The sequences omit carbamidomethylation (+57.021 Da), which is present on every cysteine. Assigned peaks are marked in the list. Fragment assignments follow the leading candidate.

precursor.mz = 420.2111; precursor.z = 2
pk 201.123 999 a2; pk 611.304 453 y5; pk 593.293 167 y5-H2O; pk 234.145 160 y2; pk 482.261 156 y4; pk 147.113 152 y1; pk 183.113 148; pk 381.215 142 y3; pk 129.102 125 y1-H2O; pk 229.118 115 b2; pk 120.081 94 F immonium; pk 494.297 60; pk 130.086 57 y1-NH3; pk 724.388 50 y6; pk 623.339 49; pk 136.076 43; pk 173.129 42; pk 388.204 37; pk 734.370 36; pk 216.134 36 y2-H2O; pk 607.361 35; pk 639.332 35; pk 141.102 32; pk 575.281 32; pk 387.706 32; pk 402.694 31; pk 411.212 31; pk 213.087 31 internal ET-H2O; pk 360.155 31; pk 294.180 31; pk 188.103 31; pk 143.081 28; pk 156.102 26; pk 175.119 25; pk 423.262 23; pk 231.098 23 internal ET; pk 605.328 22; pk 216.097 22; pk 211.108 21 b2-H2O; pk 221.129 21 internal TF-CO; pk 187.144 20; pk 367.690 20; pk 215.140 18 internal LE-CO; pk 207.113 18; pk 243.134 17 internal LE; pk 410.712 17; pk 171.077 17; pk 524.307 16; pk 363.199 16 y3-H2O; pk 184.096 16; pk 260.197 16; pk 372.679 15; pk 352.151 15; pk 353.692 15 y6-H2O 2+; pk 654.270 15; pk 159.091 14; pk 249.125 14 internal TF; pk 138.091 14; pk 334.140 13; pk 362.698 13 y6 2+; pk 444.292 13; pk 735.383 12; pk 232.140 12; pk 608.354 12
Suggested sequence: DLETFSK
Confidence: very high
Chemical formula: C37H58N8O14
Mass error: +0.5 ppm
Intensity explained: 71%
Precursor neutral mass: 838.408 Da
Order not fixed by the main ion series: none

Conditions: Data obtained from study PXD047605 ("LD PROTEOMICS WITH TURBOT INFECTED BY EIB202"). Organism(s): Scophthalmus maximus. Conditions of this sample: material: liver lipid droplets; time: 48 hours post-injection; treatment: PBS injection (control). Proteins were proteolysed with trypsin. The measurements used Q Exactive HF as the mass spectrometer and HCD for fragmentation.